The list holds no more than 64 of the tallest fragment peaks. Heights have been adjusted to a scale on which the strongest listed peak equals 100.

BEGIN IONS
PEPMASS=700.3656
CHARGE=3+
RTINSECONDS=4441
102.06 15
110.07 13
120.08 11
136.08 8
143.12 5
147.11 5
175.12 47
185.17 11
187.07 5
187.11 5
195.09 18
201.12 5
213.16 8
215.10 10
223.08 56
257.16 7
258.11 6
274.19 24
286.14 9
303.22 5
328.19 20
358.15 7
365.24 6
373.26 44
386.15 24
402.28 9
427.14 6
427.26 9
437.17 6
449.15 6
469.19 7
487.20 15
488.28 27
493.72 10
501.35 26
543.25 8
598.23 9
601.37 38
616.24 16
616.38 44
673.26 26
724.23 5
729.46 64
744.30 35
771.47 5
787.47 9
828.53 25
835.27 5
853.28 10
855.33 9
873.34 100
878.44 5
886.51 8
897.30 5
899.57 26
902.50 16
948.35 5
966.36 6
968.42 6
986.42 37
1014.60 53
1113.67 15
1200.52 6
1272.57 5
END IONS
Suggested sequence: (+27.99)-GHYTEGAELVDAVLDVVRK
Posterior probability: 85%
Other possibilities: anything else (15%)
Mods: formylation on the N-terminus
Calculated monoisotopic mass: 2098.0695 Da
Bond coverage: 17 of 18
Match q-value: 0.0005
Protein's organism: Mus musculus
Measured neutral mass: 2098.075 Da
Residues whose order the peaks leave open: G1-H2
Peak labels:
y_1 147.11
y_2 303.22
y_3 402.28
y_4 501.35
y_5 616.38
y_6 729.46
y_6++ 365.24
y_7 828.53
y_8 899.57
y_9 1014.60
y_10 1113.67
b_2 223.08
b_3 386.15
b_4 487.20
b_5 616.24
b_6 673.26
b_7 744.30
b_8 873.34
b_8++ 437.17
b_9 986.42
b_9++ 493.72
b_10++ 543.25
b_11 1200.52
b_4-H2O 469.19
b_5-H2O 598.23
b_8-H2O 855.33
b_9-H2O 968.42
a_2 195.09
a_3 358.15
LV-CO internal 185.17
EG internal 187.07
VD-CO internal 187.11
LV internal 213.16
VD internal 215.10
EGA internal 258.11
VDA internal 286.14
LVD internal 328.19
VLDV internal 427.26
Imm-E 102.06
Imm-H 110.07
Imm-Y 136.08

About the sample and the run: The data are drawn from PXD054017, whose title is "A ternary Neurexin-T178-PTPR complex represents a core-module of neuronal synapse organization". Species listed for the study: Mus musculus and Rattus norvegicus. Digestion protease: trypsin. Fragmentation = HCD.